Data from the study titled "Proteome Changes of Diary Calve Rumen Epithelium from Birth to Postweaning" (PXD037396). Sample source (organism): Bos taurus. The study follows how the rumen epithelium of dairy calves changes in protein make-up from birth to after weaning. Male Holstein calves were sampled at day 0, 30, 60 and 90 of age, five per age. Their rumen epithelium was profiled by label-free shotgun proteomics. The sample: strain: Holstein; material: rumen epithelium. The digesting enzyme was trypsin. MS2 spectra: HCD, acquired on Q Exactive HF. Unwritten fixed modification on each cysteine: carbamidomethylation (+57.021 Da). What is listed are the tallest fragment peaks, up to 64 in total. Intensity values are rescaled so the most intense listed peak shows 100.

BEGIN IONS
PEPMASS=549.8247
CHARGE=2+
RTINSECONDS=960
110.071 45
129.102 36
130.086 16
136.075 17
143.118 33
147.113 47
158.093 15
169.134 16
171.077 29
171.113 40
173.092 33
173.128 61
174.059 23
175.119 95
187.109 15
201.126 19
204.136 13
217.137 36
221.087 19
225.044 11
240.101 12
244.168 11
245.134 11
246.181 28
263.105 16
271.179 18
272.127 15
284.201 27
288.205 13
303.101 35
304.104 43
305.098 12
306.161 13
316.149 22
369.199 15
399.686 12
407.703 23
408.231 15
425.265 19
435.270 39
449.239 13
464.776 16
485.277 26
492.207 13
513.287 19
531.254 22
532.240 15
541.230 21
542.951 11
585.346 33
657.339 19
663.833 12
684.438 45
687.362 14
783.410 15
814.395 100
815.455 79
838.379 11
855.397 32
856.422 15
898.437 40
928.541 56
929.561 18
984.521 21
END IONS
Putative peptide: AVIMVQRPGK, high, 95%
Modifications: none
Chemical formula: C48H87N15O12S
Precursor mass error: -2.8 ppm
Matched intensity: 25%
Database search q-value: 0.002
Observed mass: 1097.635 Da
Order not fixed by the main ion series: A1-V2, M4-V5, Q6-P8
Assignments: 129.102 y1-H2O | 130.086 y1-NH3 | 143.118 a2 | 147.113 y1 | 171.113 b2 | 187.109 y2-NH3 | 204.136 y2 | 284.201 b3 | 408.231 y7(2+) | 464.776 y8(2+) | 585.346 y5 | 815.455 y7 | 928.541 y8